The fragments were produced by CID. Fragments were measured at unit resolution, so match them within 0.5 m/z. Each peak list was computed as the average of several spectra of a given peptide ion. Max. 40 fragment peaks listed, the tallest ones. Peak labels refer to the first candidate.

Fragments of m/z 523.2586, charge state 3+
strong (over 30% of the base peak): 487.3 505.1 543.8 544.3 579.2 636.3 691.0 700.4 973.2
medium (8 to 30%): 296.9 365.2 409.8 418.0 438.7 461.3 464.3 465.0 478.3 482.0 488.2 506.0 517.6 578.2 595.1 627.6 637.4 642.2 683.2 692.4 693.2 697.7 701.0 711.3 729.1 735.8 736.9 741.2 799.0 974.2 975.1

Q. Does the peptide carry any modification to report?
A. Modifications to report: none.

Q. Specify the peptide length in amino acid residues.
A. It has 15 residues.

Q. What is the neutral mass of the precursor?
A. Neutral mass = 3 × (m/z − 1.00728) = 1566.754 Da.

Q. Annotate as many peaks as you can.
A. 296.9 is b(3), 365.2 is y(7)²⁺, 418.0 is y(4), 438.7 is y(8)²⁺, 465.0 is b(5)-NH3, 482.0 is b(5), 487.3 is y(9)²⁺, 505.1 is y(5), 506.0 is y(5) isotope, 543.8 is y(10)²⁺, 579.2 is y(11)²⁺, 595.1 is b(6), 636.3 is y(12)²⁺, 642.2 is y(6), 697.7 is b(14)²⁺, 700.4 is y(13)²⁺, 729.1 is y(7), 735.8 is y(14)²⁺, 973.2 is y(9), 974.2 is y(9) isotope

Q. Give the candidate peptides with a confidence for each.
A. PAQNALPFSHSAGDR
How sure: almost certain, 99%